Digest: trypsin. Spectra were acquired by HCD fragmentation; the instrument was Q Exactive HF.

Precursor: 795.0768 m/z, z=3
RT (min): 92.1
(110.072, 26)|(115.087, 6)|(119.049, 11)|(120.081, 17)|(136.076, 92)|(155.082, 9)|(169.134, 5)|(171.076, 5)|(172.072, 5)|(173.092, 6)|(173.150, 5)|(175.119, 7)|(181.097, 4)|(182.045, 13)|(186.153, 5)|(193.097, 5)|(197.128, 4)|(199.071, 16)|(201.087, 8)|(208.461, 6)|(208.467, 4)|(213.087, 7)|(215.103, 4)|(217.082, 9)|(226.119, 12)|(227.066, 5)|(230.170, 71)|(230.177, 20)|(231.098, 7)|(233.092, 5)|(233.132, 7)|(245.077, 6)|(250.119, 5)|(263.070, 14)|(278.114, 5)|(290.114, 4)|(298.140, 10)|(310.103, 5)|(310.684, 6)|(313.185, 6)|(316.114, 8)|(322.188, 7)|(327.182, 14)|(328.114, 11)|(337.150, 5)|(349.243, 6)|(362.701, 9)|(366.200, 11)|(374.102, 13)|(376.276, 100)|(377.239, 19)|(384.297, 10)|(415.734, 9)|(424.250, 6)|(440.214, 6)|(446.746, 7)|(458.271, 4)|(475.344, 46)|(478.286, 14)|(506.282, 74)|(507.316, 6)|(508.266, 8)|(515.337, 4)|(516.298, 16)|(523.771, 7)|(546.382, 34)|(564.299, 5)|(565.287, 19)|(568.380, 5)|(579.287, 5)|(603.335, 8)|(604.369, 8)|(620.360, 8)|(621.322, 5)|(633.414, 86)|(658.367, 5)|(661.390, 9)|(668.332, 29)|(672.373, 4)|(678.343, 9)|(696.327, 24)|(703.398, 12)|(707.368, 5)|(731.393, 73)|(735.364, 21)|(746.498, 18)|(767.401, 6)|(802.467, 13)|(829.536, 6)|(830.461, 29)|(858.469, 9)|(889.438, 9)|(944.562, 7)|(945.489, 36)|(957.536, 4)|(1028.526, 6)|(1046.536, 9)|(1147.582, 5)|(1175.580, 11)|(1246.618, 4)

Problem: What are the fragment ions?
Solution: {"y1": 376.28, "y2": 475.34, "y3": 546.38, "y4": 633.41, "y5": 746.50, "b1": 377.24, "b2": 506.28, "b3": 603.34, "b4": 731.39, "b5": 830.46, "b6": 945.49, "b7": 1046.54, "b8": 1175.58, "b9": 1246.62, "y6-CH4SO": 829.54, "y7-CH4SO": 944.56, "b7-H2O": 1028.53, "a1": 349.24, "a2": 478.29, "a4": 703.40, "a5": 802.47, "a8": 1147.58, "internal EA-CO": 173.09, "internal DT-H2O": 199.07, "internal EA": 201.09, "internal TE-H2O": 213.09, "internal VD": 215.10, "internal DT": 217.08, "internal PQ": 226.12, "internal ED-H2O": 227.07, "internal TE": 231.10, "internal ED": 245.08, "internal DM(ox)": 263.07, "internal AED": 316.11, "internal PQVD": 440.21, "imm F": 120.08, "tag ion": 230.17}

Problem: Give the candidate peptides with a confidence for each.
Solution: (tmt)-FEPQVDTEAEDM(ox)ISAVK(tmt) (very high)

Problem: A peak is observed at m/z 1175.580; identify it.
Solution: m/z 1175.580 is due to b8, that is, the first 8 residues (FEPQVDTE), charge 1+.

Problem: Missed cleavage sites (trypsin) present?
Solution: None were missed.